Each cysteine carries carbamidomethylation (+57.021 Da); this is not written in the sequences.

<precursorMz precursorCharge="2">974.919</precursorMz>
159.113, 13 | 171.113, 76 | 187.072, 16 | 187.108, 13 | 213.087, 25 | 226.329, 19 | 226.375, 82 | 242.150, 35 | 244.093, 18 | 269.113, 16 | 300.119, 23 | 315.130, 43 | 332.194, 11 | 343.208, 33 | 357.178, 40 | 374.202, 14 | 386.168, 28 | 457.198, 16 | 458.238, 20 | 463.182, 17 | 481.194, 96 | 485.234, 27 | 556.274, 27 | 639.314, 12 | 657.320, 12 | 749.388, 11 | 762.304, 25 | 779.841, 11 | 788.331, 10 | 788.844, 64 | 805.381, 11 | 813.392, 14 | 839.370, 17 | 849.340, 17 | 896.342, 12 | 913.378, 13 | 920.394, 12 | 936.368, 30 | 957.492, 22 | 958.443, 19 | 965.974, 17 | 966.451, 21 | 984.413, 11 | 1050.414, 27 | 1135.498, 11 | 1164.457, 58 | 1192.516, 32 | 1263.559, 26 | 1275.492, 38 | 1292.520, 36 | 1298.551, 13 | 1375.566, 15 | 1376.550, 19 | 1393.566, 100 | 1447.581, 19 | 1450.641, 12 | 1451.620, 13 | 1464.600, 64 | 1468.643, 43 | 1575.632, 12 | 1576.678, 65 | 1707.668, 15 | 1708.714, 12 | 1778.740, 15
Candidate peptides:
* AVADQATQNNSSHGSPDSY - 0.99
Modifications: none
Chemical formula: C78H117N25O34
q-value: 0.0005
Source protein: Unconventional myosin-Vb (MYO5B, Q9ULV0)
Residues: 1222-1240
Organism: Homo sapiens
Cleavage: one end was not made by the enzyme
Stretches of unproven order: A1-V2, H13-S15, P16-D17, S18-Y19
Fragment matches: 269.113 y2, 481.194 y4, 762.304 y7, 849.340 y8, 936.368 y9, 1050.414 y10, 1164.457 y11, 1292.520 y12, 1393.566 y13, 1464.600 y14, 1778.740 y17, 171.113 b2, 242.150 b3, 357.178 b4, 485.234 b5, 556.274 b6, 657.320 b7, 1468.643 b15, 463.182 y4-H2O, 1275.492 y12-NH3, 1375.566 y13-H2O, 1376.550 y13-NH3, 1447.581 y14-NH3, 1575.632 y15-NH3, 639.314 b7-H2O, 1450.641 b15-H2O, 1451.620 b15-NH3, 187.072 internal AD, 213.087 internal PD, 244.093 internal DQ, 300.119 internal SPD, 315.130 internal ADQ, 386.168 internal ADQA

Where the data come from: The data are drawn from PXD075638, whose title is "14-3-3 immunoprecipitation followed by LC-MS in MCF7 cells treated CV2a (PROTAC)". The specimen is from Homo sapiens. The enzyme used for digestion was trypsin. Spectra from Orbitrap Exploris 480, fragmentation method HCD.